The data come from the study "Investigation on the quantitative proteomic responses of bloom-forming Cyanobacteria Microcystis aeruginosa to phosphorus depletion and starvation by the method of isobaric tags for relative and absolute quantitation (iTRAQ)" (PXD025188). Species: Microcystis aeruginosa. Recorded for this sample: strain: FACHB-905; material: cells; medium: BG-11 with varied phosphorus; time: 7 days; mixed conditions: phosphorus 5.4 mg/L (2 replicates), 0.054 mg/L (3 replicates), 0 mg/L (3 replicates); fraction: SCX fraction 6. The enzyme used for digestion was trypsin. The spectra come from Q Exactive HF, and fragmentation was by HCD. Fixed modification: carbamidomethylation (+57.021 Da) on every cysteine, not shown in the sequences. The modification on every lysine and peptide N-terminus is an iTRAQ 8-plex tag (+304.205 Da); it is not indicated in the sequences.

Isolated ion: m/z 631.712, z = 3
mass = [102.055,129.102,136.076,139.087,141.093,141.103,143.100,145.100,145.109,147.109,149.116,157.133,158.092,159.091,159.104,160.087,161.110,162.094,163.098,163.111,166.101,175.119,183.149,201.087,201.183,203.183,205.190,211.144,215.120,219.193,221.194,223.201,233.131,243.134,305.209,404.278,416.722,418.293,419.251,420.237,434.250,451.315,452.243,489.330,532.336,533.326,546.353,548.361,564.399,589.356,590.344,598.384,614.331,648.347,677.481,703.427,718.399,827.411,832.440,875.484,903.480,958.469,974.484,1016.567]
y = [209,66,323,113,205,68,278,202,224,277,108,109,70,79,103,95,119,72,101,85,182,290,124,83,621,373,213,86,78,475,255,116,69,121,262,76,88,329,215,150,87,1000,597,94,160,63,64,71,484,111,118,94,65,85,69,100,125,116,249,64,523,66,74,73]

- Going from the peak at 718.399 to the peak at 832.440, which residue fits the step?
  The gap is 114.041, which matches asparagine (N), residue mass 114.043.

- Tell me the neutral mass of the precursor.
  Applying (m/z − 1.00728) × 3 yields 1892.114 Da.

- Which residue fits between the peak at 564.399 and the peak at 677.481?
  The residue mass of leucine or isoleucine (L/I) is 113.084, which matches the gap of 113.082.

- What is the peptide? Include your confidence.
  NLGENAIEAILK
Probability: 99%

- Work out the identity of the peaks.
  y1 (451.315); y2 (564.399); y3 (677.481); b1 (419.251); b2 (532.336); b3 (589.356); b4 (718.399); b5 (832.440); b6 (903.480); b7 (1016.567); a6 (875.484); immonium E (102.055); cleaved tag (305.209)

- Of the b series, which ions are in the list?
  b1, b2, b3, b4, b5, b6 and b7.

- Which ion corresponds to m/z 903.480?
  For m/z 903.480, the assignment is b6: the first 6 residues (NLGENA), charge 1+.